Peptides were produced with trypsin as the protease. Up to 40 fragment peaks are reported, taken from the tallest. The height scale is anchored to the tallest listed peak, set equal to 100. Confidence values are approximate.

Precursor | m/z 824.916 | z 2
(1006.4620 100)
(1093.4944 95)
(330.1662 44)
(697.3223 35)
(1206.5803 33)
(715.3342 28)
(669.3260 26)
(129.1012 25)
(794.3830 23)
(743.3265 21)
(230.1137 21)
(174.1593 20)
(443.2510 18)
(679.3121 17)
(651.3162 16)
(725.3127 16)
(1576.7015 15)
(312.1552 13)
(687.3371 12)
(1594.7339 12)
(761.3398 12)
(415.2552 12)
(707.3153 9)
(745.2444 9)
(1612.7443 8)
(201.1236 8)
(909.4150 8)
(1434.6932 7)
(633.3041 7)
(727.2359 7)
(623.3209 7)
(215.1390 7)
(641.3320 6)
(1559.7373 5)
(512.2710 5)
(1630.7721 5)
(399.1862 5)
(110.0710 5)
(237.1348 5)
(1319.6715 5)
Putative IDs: {"ITDLLSPDSVNSMTR": "99%"}
Mods: none | Intensity explained: 52% | Bonds covered: 7 of 14 | Precursor neutral mass: 1647.817 Da | Order not shown by the fragments: I1-T2, S9-R15
Peak labels: 201.1236 (internal LS), 215.1390 (b2), 312.1552 (b3-H2O), 330.1662 (b3), 399.1862 (internal PDSV), 415.2552 (a4), 443.2510 (b4), 794.3830 (y7), 909.4150 (y8), 1006.4620 (y9), 1093.4944 (y10), 1206.5803 (y11), 1319.6715 (y12), 1434.6932 (y13)